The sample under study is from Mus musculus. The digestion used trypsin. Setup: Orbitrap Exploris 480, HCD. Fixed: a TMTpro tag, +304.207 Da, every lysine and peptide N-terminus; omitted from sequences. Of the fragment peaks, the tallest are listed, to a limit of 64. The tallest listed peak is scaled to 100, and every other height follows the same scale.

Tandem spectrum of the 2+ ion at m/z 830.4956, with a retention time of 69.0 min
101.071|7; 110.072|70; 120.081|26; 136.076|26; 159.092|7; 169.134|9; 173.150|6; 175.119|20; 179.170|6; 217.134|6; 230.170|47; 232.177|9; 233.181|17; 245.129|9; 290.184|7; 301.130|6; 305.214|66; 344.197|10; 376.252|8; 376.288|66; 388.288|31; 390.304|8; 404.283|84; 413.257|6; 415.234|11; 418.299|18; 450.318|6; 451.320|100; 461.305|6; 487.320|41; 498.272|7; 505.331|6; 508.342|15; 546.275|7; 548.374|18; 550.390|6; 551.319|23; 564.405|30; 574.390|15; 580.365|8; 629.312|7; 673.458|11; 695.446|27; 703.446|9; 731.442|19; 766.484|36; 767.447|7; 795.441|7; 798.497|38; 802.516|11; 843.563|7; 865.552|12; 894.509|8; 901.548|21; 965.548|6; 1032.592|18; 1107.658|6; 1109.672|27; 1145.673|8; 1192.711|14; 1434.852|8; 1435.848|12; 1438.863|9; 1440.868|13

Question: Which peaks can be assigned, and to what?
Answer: 120.081 = immonium F | 305.214 = whole tag | 344.197 = int(PFV) | 376.288 = a1 | 404.283 = b1 | 415.234 = int(PFVA) | 451.320 = y1 | 487.320 = b2-CH4SO | 546.275 = int(PFVAM) | 551.319 = b2 | 564.405 = y2 | 695.446 = y3 | 731.442 = b4-CH4SO | 766.484 = y4 | 767.447 = a4 | 795.441 = b4 | 798.497 = p-CH4SO 2+ | 865.552 = y5 | 894.509 = b5 | 901.548 = b6-CH4SO | 965.548 = b6 | 1032.592 = b7-CH4SO | 1109.672 = y7 | 1145.673 = b8-CH4SO | 1192.711 = y8-CH4SO

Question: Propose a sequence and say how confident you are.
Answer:
  VM[Oxidation]PFVAMIK | secure

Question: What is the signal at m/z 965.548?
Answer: The ion observed at m/z 965.548 is b6. It represents the first 6 residues (VMPFVA), charge 1+.

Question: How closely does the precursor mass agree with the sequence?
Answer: Against the calculated m/z of 830.4947, the error is +1.1 ppm.

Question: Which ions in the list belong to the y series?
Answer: y1, y2, y3, y4, y5 and y7.